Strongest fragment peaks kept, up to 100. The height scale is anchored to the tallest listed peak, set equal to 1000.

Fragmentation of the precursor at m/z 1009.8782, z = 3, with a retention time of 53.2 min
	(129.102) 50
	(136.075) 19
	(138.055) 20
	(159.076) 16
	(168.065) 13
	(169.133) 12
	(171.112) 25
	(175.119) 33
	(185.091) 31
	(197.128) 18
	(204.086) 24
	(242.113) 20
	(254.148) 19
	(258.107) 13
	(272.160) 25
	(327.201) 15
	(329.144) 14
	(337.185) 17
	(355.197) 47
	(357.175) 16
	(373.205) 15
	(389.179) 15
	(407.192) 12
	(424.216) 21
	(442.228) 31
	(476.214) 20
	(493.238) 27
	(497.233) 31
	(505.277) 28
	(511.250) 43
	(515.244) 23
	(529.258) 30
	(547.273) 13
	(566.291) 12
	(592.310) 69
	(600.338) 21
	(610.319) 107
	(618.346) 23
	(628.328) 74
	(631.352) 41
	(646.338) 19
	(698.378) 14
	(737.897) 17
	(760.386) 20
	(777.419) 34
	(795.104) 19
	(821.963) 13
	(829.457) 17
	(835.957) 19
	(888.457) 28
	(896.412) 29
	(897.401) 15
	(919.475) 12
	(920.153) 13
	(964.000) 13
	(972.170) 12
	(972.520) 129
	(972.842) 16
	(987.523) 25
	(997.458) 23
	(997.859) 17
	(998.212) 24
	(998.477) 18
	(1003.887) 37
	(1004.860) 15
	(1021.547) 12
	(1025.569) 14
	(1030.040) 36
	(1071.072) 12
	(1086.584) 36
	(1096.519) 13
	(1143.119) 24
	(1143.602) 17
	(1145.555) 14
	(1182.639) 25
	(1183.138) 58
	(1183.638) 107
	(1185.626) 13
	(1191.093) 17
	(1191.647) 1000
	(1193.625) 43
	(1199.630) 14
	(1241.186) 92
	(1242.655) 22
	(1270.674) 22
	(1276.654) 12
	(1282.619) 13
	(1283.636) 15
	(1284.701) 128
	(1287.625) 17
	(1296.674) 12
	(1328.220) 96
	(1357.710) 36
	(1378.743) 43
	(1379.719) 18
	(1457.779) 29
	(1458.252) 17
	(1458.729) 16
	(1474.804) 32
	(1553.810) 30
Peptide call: LGTTSSVPILDRPHPVSSPVVQEGQGTLR, confident, 99%
Modified residues: none | Elemental formula: C131H219N39O43 | Intensity explained: 72% | Bond coverage: 20 of 28 | Organism: Homo sapiens | Observed mass: 3026.613 Da | Stretches of unproven order: R12-H14, P15-V16, G24-L28
Explained peaks: {"159.076": "internal-GT", "169.133": "internal-VP-CO", "171.112": "b2", "175.119": "y1", "185.091": "internal-SP", "197.128": "internal-VP", "254.148": "b3-H2O", "258.107": "internal-QE", "272.160": "b3", "327.201": "internal-VVQ", "355.197": "b4-H2O", "357.175": "internal-VQE", "373.205": "b4", "442.228": "b5-H2O", "529.258": "b6-H2O", "547.273": "b6", "610.319": "internal-PVVQEG", "618.346": "a7", "628.328": "b7-H2O", "631.352": "y6", "646.338": "b7", "737.897": "b14++", "760.386": "y7", "777.419": "y15++", "835.957": "b16++", "888.457": "y8", "964.000": "y18-NH3++", "972.520": "y18++", "987.523": "y9", "1003.887": "parent-H2O+++", "1030.040": "y19++", "1086.584": "y10", "1143.119": "y21++", "1182.639": "y22-H2O++", "1183.138": "y22-NH3++", "1183.638": "y11", "1191.647": "y22++", "1241.186": "y23++", "1270.674": "y12", "1284.701": "y24++", "1328.220": "y25++", "1357.710": "y13", "1378.743": "y26++", "1457.779": "y28++", "1474.804": "b14", "1553.810": "y15"}

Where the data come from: The sample comes from Homo sapiens. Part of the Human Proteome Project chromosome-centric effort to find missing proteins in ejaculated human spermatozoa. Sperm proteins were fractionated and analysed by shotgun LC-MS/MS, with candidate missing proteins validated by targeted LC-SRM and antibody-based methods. The sample: material: ejaculated spermatozoa. The protein sample was treated with trypsin for digestion. Peptide fragmentation: HCD.